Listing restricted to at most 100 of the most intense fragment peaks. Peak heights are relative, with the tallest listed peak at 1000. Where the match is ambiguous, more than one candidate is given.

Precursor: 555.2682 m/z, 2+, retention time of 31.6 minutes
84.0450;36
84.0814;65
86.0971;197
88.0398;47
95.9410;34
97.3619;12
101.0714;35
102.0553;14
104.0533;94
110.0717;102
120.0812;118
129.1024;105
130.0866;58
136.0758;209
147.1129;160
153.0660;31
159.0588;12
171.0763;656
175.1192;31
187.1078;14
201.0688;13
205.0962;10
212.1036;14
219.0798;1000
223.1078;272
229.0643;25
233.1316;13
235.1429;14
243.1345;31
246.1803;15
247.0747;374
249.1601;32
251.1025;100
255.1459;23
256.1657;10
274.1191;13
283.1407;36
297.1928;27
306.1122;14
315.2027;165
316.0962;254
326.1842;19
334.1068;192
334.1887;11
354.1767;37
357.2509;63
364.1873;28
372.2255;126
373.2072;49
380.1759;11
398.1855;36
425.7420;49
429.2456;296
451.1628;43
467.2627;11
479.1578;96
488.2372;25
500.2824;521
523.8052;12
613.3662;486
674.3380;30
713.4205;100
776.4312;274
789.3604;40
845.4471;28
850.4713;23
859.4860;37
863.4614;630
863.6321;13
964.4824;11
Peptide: DMSYIAGGPAK
Probability: 0.99
Next best: none in contention
Formula: C48H76N12O16S; Theoretical neutral mass: 1108.5223 Da; Explained intensity: 76%; Bond coverage: 8 of 10; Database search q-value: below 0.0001; From protein: Carbohydrate ABC transporter substrate-binding protein, CUT1 family (Pden_4387, A1BAA7); Organism: Paracoccus denitrificans; Neutral mass: 1108.522 Da; Stretches of unproven order: D1-M2, P9-A10
Marked peaks: 219.0798 (a2); 863.4614 (y9); 500.2824 (y6); 613.3662 (y7); 247.0747 (b2); 429.2456 (y5); 776.4312 (y8); 223.1078 (internal SY-CO); 316.0962 (b3-H2O); 136.0758 (immonium Y); 86.0971 (immonium L/I); 334.1068 (b3); 315.2027 (y3); 147.1129 (y1); 372.2255 (y4); 129.1024 (y1-H2O); 251.1025 (internal SY); 479.1578 (b4-H2O); 104.0533 (immonium M); 84.0814 (immonium K-NH3); 130.0866 (y1-NH3); 88.0398 (a1); 283.1407 (internal AGGP); 364.1873 (internal SYI); 845.4471 (y9-H2O); 297.1928 (y3-H2O); 229.0643 (b2-H2O); 306.1122 (a3); 212.1036 (internal GGP)

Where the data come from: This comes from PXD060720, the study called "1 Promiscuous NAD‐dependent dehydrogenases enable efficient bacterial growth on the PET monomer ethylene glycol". Derived from Paracoccus denitrificans SD1. The sample: material: cells. The enzyme used for digestion was trypsin. Setup: Orbitrap Exploris 480, HCD.